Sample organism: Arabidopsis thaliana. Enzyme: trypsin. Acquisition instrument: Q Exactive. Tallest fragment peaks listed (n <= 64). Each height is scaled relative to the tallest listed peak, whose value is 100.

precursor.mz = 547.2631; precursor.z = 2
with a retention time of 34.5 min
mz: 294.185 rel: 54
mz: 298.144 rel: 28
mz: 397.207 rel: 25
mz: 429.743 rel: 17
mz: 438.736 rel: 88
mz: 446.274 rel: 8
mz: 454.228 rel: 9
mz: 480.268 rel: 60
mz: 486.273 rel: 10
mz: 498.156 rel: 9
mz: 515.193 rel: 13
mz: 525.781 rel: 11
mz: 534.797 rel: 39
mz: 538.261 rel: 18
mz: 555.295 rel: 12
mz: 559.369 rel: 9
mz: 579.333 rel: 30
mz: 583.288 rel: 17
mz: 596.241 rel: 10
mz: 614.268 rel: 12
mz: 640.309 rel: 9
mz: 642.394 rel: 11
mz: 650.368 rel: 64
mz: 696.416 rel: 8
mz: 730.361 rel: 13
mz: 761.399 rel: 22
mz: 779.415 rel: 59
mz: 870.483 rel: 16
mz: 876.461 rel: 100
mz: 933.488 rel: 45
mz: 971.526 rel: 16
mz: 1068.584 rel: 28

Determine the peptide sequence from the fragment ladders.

The precursor m/z of 547.2631 at charge 2+ translates to a neutral mass of 1092.512 Da.

Starting from water plus a proton (19.018), the y series reads from the C-terminus:
y2 294.185: +275.167 = a gap consistent with F + K
y3 480.268: +186.083 = W
y4 579.333: +99.065 = V
y5 650.368: +71.035 = A
y6 779.415: +129.047 = E
y7 876.461: +97.046 = P
y8 933.488: +57.027 = G
From: last y ion; to: whole peptide (MH+); difference: 160.03 = C(+57.02)

b ions read from the N-terminal end; the starting point is a proton (1.007):
b(n) 515.193: +514.186 = a gap, left open
b(n) 614.268: +99.075 = V
What is left from the last b ion to MH+ less water: 461.24 = a gap, left open

The steps fix C[Carbamidomethyl]GPEAVW<275.167>, where a mass stands for residues that they leave open.

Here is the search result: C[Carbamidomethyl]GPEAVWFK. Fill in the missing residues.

FK weighs 275.163, for the gap of 275.167.
Peptide mass: 1092.506 Da (calculated).

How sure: confident, 99%
Marked peaks: 294.19 is y2, 480.27 is y3, 579.33 is y4, 650.37 is y5, 779.42 is y6, 876.46 is y7, 438.74 is y7++, 933.49 is y8, 515.19 is b5, 614.27 is b6, 761.40 is y6-H2O, 596.24 is b6-H2O, 538.26 is parent-H2O++, 298.14 is int. PEA, 583.29 is int. PEAVW, 730.36 is int. PEAVWF